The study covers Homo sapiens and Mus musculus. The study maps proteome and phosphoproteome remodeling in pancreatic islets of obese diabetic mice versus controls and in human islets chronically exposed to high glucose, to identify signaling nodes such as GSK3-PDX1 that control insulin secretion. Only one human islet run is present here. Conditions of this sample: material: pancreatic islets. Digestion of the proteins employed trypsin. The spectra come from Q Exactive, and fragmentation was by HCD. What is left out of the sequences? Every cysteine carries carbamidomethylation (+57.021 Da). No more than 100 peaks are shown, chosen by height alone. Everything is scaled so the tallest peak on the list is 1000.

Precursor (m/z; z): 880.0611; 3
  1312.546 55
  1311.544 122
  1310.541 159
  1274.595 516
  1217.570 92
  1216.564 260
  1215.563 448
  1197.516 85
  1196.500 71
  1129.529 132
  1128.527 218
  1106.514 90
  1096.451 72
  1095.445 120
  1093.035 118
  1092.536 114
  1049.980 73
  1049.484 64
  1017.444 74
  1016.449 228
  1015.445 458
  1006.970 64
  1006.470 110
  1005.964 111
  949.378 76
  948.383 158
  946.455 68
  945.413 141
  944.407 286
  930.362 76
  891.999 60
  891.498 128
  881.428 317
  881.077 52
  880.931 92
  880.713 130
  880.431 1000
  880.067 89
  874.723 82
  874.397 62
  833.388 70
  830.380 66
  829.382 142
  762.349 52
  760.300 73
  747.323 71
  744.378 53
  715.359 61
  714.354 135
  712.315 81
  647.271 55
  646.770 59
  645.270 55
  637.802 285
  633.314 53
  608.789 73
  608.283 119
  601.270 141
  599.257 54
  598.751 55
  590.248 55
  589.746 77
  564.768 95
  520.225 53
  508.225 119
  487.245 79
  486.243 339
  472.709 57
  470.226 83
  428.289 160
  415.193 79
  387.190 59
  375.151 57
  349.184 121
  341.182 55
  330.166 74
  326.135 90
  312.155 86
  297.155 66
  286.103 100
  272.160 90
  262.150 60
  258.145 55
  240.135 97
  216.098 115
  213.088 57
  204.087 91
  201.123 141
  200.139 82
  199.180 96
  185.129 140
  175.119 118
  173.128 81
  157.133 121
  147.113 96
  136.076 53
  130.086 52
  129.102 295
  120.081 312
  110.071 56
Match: KEEEEDSTFTNISLADDIDHSSR
Confidence: very strong
Mods: none | Elemental formula: C108H168N30O47 | Theoretical neutral mass: 2637.1678 Da | Precursor mass error: -2.4 ppm | Intensity explained: 57% | Bond coverage: 19 of 22 | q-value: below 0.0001 | Precursor neutral mass: 2637.161 Da
Labelled peaks: 110.07 imm H; 120.08 imm F; 157.13 int LA-CO; 173.13 int IS-CO; 175.12 y1; 185.13 int LA; 201.12 int IS; 216.10 int TN; 240.14 b2-H2O; 258.15 b2; 262.15 y2; 272.16 int SLA; 349.18 y3; 387.19 b3; 415.19 y7++; 472.71 y8++; 486.24 y4; 487.25 y4 13C; 508.23 y9++; 564.77 y10++; 589.75 b10-H2O++; 590.25 b10-H2O++ 13C; 598.75 b10++; 599.26 b10++ 13C; 601.27 y5; 608.28 y11++; 608.79 y11++ 13C; 645.27 b5; 646.77 b11-H2O++; 647.27 b11-H2O++ 13C; 712.32 b12++; 714.35 y6; 715.36 y6 13C; 747.32 b13-NH3++; 760.30 b6; 829.38 y7; 830.38 y7 13C; 874.40 precursor-NH3+++; 880.07 precursor+++; 930.36 b8-H2O; 944.41 y8; 945.41 y8 13C; 948.38 b8; 949.38 b8 13C; 1015.45 y9; 1016.45 y9 13C; 1017.44 y9 13C2; 1095.45 b9; 1096.45 b9 13C; 1128.53 y10; 1129.53 y10 13C; 1196.50 b10; 1215.56 y11; 1216.56 y11 13C; 1217.57 y11 13C2; 1310.54 b11; 1311.54 b11 13C; 1312.55 b11 13C2